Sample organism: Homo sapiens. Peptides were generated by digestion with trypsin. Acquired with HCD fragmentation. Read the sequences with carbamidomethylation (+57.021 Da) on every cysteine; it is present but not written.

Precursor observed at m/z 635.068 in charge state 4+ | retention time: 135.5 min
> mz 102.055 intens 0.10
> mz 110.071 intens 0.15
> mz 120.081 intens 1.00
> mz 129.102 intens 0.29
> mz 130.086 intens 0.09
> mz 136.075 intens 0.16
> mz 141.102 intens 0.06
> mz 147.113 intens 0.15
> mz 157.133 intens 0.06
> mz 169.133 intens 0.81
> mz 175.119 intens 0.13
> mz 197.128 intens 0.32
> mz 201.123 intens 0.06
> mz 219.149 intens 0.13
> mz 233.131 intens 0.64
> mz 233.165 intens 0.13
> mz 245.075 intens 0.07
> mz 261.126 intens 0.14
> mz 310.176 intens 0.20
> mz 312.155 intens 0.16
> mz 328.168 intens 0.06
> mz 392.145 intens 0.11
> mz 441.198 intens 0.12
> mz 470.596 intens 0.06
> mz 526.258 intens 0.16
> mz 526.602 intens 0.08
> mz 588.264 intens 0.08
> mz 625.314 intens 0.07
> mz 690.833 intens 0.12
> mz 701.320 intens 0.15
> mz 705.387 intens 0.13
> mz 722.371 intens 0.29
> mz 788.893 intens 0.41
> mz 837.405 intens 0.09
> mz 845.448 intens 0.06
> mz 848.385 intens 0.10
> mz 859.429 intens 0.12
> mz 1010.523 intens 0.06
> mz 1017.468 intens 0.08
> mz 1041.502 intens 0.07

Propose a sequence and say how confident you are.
{"M[Oxidation]LPVDEFLPVMFDKHPVSEYK": 0.99}

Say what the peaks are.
[(147.113, "y1"), (310.176, "y2"), (625.314, "y5"), (722.371, "y6"), (859.429, "y7"), (690.833, "y11(2+)"), (788.893, "y13(2+)"), (261.126, "b2"), (701.320, "b6"), (848.385, "b7"), (129.102, "y1-H2O"), (130.086, "y1-NH3"), (197.128, "b2-CH4SO"), (1041.502, "b18-NH3(2+)"), (233.131, "a2"), (245.075, "int. DE"), (312.155, "int. PVD"), (328.168, "int. PVM"), (392.145, "int. DEF"), (441.198, "int. PVDE"), (588.264, "int. PVDEF"), (102.055, "Imm-E"), (110.071, "Imm-H"), (120.081, "Imm-F"), (136.075, "Imm-Y")]

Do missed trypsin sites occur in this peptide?
1 found, after K14.

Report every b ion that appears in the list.
b2, b6 and b7.